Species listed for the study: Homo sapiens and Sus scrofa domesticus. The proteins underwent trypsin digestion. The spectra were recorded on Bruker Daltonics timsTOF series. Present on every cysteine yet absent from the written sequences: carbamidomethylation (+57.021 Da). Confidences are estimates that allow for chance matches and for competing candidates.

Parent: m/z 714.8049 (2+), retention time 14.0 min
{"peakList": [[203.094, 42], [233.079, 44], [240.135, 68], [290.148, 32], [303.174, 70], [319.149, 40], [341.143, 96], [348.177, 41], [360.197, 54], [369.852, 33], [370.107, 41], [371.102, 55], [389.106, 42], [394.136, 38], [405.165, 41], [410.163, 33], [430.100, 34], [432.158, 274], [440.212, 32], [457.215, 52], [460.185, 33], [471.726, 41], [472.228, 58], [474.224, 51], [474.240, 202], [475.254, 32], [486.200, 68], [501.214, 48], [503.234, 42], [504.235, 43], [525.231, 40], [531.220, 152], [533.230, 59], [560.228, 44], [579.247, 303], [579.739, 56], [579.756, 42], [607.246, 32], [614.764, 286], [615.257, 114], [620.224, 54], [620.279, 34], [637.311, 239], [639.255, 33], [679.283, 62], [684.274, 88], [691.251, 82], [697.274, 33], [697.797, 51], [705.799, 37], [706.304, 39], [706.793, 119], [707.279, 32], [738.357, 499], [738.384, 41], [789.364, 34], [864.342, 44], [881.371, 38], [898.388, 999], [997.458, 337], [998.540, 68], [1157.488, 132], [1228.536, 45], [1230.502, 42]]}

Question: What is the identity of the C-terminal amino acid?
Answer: R, arginine.

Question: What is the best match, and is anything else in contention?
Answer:
  AEACVCTYNGQR - firm

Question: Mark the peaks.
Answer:
  303.174 y2
  360.197 y3
  432.158 b4
  457.215 y4-17
  460.185 int EACV
  474.240 y4
  503.234 a5
  531.220 b5
  579.247 y9(2+)
  614.764 y10(2+)
  620.279 y5-17
  637.311 y5
  679.283 y11(2+)
  691.251 b6
  705.799 parent-18(2+)
  706.304 parent-18(2+) M+1
  738.357 y6
  881.371 y7-17
  898.388 y7
  997.458 y8
  1157.488 y9
  1228.536 y10

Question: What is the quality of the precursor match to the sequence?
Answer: Compared with the calculated m/z (714.8034), the error amounts to +2.1 ppm.

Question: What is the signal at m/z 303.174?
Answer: m/z 303.174 is y2: the last 2 residues (QR), charge 1+.

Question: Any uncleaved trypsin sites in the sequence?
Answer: No.